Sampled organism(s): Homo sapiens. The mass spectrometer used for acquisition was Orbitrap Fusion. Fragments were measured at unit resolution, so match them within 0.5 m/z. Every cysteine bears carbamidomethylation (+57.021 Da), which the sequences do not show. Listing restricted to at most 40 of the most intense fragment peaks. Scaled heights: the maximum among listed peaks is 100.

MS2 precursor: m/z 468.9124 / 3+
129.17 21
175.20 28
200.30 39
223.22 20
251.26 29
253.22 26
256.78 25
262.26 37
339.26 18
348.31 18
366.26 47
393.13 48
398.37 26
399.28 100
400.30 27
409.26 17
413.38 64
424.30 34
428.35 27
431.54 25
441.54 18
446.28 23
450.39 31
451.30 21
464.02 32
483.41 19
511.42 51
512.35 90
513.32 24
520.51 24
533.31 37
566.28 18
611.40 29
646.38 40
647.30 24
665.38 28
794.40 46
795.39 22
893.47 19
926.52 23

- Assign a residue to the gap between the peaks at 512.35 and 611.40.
  The spacing of 99.05 matches valine (V), whose residue mass is 99.07.

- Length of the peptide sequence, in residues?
  Residue count: 14.

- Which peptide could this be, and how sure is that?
  * GLIGGDPALVVGT[+79.9663]R	secure

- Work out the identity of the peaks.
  [(175.20, "y1"), (413.38, "y3"), (512.35, "y4"), (256.78, "y4++"), (611.40, "y5"), (794.40, "b9"), (893.47, "b10"), (339.26, "y2-NH3"), (398.37, "b5 or y7++"), (795.39, "b9 13C")]